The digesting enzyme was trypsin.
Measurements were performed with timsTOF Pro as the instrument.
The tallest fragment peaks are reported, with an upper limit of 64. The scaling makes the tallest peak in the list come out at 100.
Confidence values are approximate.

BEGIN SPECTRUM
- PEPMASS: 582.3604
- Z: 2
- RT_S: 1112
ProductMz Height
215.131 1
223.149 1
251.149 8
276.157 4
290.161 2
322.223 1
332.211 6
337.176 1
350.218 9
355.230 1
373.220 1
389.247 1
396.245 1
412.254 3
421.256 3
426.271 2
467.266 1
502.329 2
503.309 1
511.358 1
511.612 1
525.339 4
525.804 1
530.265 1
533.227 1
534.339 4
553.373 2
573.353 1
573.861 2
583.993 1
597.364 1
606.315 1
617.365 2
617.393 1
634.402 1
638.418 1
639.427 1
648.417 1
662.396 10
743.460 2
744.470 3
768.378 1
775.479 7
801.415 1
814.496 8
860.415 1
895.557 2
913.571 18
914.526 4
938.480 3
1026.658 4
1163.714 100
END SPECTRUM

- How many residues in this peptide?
  Length: 10 residues.

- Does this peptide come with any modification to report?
  No modification to report.

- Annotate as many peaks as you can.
  251.149 b2, 276.157 y2, 322.223 a3, 332.211 b3-H2O, 350.218 b3, 355.230 int. LQL, 412.254 int. VALQ, 421.256 b4, 426.271 int. ALQL, 502.329 y4, 534.339 b5, 573.353 p-H2O++, 634.402 a6, 662.396 b6, 743.460 y6, 775.479 b7, 814.496 y7, 895.557 y8-H2O, 913.571 y8, 1026.658 y9, 1163.714 p

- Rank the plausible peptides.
  1. HLVALQLLEK (99%)

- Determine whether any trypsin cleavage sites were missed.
  Count: 0.

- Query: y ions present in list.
  y2, y4, y6, y7, y8 and y9.

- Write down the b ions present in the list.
  b2, b3, b4, b5, b6 and b7.